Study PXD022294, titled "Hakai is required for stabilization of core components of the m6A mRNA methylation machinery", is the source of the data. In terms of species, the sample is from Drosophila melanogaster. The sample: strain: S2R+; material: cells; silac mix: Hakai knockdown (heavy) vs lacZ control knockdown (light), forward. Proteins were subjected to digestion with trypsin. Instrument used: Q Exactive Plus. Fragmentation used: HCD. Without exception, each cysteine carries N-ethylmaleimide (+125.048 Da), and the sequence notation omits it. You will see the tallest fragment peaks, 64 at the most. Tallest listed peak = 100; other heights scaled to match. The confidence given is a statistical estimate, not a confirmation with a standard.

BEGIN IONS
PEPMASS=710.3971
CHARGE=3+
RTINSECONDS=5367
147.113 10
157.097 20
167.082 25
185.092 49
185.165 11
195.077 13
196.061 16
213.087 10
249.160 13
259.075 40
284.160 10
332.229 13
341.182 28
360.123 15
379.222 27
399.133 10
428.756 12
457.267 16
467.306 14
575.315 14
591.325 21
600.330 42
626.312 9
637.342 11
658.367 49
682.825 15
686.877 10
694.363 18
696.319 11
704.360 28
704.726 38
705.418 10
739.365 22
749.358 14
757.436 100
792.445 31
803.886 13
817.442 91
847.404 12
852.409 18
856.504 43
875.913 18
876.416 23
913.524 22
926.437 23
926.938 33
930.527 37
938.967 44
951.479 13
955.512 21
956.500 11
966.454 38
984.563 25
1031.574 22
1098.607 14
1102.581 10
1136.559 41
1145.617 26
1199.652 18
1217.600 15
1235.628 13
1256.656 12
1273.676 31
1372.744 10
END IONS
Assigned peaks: 147.11: y1, 332.23: y3, 575.32: y5, 704.36: y6, 817.44: y7, 930.53: y8, 1031.57: y9, 1145.62: y10, 1273.68: y12, 637.34: y12 2+, 1372.74: y13, 686.88: y13 2+, 658.37: b6, 757.44: b7, 379.22: b7 2+, 856.50: b8, 428.76: b8 2+, 913.52: b9, 457.27: b9 2+, 984.56: b10, 1098.61: b11, 1199.65: b12, 600.33: b12 2+, 1256.66: y12-NH3, 591.33: b12-H2O 2+, 704.73: precursor-NH3 3+, 157.10: VG internal
Top hit: SRVPFAVVGANTIIEQDGKK
Conf.: 99%
Lower-ranked matches: n/a
Formula: C94H157N27O29
Calculated mass: 2128.1641 Da
Explained intensity: 51%
Bond coverage: 12 of 19
Protein match: Protein peanut (pnut, P40797)
Organism: Drosophila melanogaster
Measured neutral mass: 2128.169 Da